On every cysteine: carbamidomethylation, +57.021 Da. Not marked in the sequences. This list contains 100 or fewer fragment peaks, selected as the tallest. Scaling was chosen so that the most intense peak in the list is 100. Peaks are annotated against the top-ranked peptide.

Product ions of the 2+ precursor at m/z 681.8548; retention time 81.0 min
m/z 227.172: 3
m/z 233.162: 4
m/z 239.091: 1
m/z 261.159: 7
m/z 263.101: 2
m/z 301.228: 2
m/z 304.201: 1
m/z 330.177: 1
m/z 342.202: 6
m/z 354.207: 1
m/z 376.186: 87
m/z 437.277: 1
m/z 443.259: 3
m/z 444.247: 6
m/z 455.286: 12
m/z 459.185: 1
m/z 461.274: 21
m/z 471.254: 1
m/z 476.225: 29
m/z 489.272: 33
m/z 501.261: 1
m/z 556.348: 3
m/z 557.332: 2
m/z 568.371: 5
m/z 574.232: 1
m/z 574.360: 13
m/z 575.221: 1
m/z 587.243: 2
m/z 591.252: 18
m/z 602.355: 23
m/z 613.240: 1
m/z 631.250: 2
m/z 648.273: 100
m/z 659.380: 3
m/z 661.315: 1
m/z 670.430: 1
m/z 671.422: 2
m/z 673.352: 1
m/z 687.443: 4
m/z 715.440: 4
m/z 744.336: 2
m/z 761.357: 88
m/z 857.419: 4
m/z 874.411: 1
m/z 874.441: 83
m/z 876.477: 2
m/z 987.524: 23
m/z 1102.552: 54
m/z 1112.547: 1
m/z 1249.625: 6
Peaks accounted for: {"648.273": "y5", "761.357": "y6", "376.186": "b3", "874.441": "y7", "1102.552": "y9", "489.272": "b4", "476.225": "y3", "987.524": "y8", "602.355": "b5", "461.274": "a4", "591.252": "y4", "574.360": "a5", "455.286": "DILI internal", "261.159": "b2", "1249.625": "y10", "342.202": "DIL internal", "715.440": "b6", "233.162": "a2", "687.443": "a6", "857.419": "y7-NH3", "744.336": "y6-NH3", "263.101": "FD internal", "631.250": "y5-NH3"}
Peptide: LFDILIGDWDR, almost certain
Calculated mass: 1361.6980 Da; Intensity explained: 93%; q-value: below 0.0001; From protein: Calcineurin-like phosphoesterase (SAMN05444388_102505, A0A1M5JGP1); Residues: 614-624; Protein's organism: Flavobacterium johnsoniae; Observed mass: 1361.695 Da

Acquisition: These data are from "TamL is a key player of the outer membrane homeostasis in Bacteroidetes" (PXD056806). The sample is from Flavobacterium johnsoniae. Sample details: medium: CYE medium. Proteins were digested with trypsin. MS used: timsTOF Pro.